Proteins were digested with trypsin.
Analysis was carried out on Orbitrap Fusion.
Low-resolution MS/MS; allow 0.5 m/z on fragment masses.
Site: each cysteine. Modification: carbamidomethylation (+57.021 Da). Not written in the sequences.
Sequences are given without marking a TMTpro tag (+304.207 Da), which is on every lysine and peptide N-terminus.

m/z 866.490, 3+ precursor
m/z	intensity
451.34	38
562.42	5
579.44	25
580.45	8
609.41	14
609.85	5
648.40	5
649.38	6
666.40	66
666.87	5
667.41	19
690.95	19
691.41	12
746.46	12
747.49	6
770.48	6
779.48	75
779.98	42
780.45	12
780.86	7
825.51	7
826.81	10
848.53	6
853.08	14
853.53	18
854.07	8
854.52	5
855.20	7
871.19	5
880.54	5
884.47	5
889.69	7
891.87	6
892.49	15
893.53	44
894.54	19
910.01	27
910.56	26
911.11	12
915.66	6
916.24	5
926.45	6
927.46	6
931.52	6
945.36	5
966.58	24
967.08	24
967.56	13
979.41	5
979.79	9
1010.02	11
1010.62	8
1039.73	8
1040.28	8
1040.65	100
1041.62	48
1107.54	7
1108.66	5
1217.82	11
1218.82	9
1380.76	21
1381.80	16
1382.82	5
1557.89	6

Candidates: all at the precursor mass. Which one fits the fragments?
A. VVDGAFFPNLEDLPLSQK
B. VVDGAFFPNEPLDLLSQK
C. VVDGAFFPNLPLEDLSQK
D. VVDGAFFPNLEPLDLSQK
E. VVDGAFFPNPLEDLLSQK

B, i.e. VVDGAFFPNEPLDLLSQK. The b and y ions that match come to 10 for A, 14 for B, 11 for C, 11 for D and 11 for E.

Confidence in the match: very high, 99%
Peak assignments: b7 (1040.65); y4 (779.48); y3 (666.40); b7 isotope (1041.62); b6 (893.53); y1 (451.34); b14++ (910.01); y2 (579.44); b15++ (966.58); b10 (1380.76); b10++ (690.95); b6 isotope (894.54); b10 isotope (1381.80); y5 (892.49); y12++ (853.08); y8++ (609.41); b5 (746.46); y8 (1217.82); b16++ (1010.02); y8 isotope (1218.82); y2 isotope (580.45); y13++ (926.45); y11 (1557.89); y3-NH3 (649.38); b5 isotope (747.49); y11-H2O++ (770.48); y2-NH3 (562.42); y3-H2O (648.40)